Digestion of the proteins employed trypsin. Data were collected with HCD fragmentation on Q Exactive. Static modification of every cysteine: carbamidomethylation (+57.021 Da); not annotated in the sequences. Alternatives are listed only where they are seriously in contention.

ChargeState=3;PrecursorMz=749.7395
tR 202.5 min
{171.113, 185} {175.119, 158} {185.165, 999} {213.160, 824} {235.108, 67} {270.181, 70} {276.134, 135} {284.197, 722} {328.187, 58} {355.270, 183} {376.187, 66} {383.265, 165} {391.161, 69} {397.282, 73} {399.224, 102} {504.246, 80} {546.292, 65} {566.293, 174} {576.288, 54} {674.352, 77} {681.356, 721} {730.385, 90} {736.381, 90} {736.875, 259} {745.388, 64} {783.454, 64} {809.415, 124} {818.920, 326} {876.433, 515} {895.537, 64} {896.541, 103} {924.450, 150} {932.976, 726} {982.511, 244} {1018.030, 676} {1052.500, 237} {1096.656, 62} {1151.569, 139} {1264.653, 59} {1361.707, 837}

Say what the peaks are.
175.119 y1 +R, 566.293 y4 +YLD, 809.415 y6 +KD, 924.450 y7 +D, 1052.500 y8 +Q, 1151.569 y9 +V, 576.288 y9++, 1264.653 y10 +L, 1361.707 y11 +P, 681.356 y11++, 745.388 y12++ +Q, 818.920 y13++ +F, 876.433 y14++ +D, 932.976 y15++ +L, 982.511 y16++ +V, 1018.030 y17++ +A, 213.160 b2 +LV, 284.197 b3 +A, 383.265 b4 +V, 736.381 y12-H2O++, 736.875 y12-NH3++, 185.165 a2, 355.270 a4, 171.113 int(VA), 270.181 int(VAV), 276.134 int(FQ), 328.187 int(VLD), 376.187 int(LDF), 391.161 int(DFQ), 399.224 int(AVLD), 504.246 int(LDFQ)

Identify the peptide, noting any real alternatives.
LVAVLDFQPLVQDKDYLDR
Confidence in the match: firm, 99%

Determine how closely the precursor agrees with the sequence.
Error +0.9 ppm vs. calculated m/z 749.7388.

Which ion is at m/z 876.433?
Assignment for m/z 876.433: y14++, i.e. the last 14 residues (DFQPLVQDKDYLDR), charge 2+.

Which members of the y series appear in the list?
y1, y4, y6, y7, y8, y9, y10, y11, y12, y13, y14, y15, y16 and y17.